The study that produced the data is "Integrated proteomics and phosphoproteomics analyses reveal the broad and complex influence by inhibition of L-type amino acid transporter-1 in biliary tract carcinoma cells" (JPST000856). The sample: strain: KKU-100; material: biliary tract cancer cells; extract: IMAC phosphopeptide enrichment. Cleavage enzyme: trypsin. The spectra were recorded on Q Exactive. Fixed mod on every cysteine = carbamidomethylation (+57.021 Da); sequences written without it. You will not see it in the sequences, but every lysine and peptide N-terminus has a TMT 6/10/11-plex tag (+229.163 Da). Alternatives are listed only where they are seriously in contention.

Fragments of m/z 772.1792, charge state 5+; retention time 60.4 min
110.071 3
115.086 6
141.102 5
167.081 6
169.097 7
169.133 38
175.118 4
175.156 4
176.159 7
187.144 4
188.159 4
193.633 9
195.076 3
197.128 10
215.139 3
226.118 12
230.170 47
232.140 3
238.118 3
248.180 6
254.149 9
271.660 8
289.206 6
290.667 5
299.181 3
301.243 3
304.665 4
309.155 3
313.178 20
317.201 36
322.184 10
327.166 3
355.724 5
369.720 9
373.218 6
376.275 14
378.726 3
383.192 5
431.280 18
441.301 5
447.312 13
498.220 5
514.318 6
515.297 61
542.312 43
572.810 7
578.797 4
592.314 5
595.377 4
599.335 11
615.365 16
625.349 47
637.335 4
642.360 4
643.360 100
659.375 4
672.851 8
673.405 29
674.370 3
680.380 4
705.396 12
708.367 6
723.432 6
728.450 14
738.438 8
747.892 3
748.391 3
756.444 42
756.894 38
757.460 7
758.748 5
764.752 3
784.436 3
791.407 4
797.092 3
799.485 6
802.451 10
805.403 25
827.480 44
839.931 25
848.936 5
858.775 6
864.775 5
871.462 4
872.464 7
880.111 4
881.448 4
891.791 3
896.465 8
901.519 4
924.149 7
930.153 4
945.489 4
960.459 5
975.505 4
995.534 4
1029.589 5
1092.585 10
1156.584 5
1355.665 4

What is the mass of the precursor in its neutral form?
The expression (m/z − 1.00728) × 5 evaluates to 3855.860 Da.

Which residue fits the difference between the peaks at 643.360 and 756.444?
The separation is 113.084, consistent with leucine or isoleucine (L/I) at residue mass 113.084.

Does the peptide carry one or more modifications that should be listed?
Yes, this peptide carries oxidation on M13, phosphorylation on T15 and phosphorylation on S17.

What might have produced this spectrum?
1. SPQTLAPVGEDAM(ox)KT(ph)PS(ph)PAAEDAREPEAK - 99%

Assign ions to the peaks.
* 376.275 = y(1)
* 447.312 = y(2)
* 673.405 = y(4)
* 802.451 = y(5)
* 1029.589 = y(7)
* 515.297 = y(7) 2+
* 572.810 = y(8) 2+
* 637.335 = y(9) 2+
* 672.851 = y(10) 2+
* 708.367 = y(11) 2+
* 756.894 = y(12) 2+
* 317.201 = b(1)
* 542.312 = b(3)
* 643.360 = b(4)
* 756.444 = b(5)
* 827.480 = b(6)
* 784.436 = y(5)-H2O
* 747.892 = y(12)-H2O 2+
* 791.407 = y(13)-H3PO4 2+
* 839.931 = y(14)-H3PO4 2+
* 625.349 = b(4)-H2O
* 738.438 = b(5)-H2O
* 289.206 = a(1)
* 514.318 = a(3)
* 615.365 = a(4)
* 728.450 = a(5)
* 799.485 = a(6)
* 141.102 = int(AP-CO)
* 169.097 = int(AP)
* 169.133 = int(PV-CO)
* 187.144 = int(TL-CO)
* 197.128 = int(PV)
* 215.139 = int(TL)
* 226.118 = int(PQ)
* 254.149 = int(PVG)
* 309.155 = int(PQT-H2O)
* 327.166 = int(PQT)
* 383.192 = int(PVGE)
* 498.220 = int(PVGED)
* 230.170 = whole tag
* 748.391 = y(12)-H2O 2+ isotope

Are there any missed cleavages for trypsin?
Uncut after K14 and R24; total 2.

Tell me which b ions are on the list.
b1, b3, b4, b5 and b6.